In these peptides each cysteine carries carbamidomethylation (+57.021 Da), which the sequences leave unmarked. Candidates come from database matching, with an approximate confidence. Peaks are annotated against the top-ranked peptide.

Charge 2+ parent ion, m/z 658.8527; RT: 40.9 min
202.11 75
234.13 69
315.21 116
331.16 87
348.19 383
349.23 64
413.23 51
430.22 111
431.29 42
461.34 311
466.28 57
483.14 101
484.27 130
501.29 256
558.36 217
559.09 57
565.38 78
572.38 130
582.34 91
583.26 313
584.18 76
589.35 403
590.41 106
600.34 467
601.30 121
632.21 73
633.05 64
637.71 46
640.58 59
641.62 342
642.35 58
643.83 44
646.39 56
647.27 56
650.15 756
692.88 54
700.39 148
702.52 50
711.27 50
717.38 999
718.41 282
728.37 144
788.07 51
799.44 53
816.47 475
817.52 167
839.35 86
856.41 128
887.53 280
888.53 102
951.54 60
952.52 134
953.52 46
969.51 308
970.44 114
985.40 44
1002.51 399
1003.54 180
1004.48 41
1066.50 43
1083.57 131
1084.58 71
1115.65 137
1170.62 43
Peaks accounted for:
234.13	y2
348.19	y3
461.34	y4
589.35	y5
717.38	y6
816.47	y7
887.53	y8
1002.51	y9
1115.65	y10
558.36	y10(2+)
202.11	b2
315.21	b3
430.22	b4
501.29	b5
600.34	b6
728.37	b7
856.41	b8
969.51	b9
1083.57	b10
1170.62	b11
331.16	y3-17
799.44	y7-17
413.23	b4-17
483.14	b5-18
484.27	b5-17
582.34	b6-18
583.26	b6-17
711.27	b7-17
839.35	b8-17
951.54	b9-18
952.52	b9-17
1066.50	b10-17
572.38	y5-17 or a6
700.39	y6-17 or a7
650.15	prec-18(2+)
431.29	b4+i
584.18	b6-17+i
590.41	y5+i
601.30	b6+i
718.41	y6+i
817.52	y7+i
888.53	y8+i
953.52	b9-17+i
970.44	b9+i
1003.54	y9+i
1084.58	b10+i
Candidates, best first:
1. SNLDAVQQLNSK [99%]
PTMs: none | Molecular formula: C54H93N17O21 | Error: +13.4 ppm | Intensity explained: 87% | Bond coverage: 10 of 11 | Order taken from the database: S1-N2

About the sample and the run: Label-free quantitative proteomics of the free-living diazotroph Azotobacter chroococcum grown under nitrogen-fixing (diazotrophic) and/or phosphorus-mobilizing conditions. Cells were sampled at matched growth and consumption rates to compare proteome changes between conditions. The dataset was later reanalysed to test how statistical methods affect functional enrichment. Sample conditions: organism: Azotobacter chroococcum; strain: NCIMB 8003; material: cells. Protease for the digest: trypsin. Setup: Orbitrap Fusion, CID. MS2 resolution: low (0.5 m/z tolerance).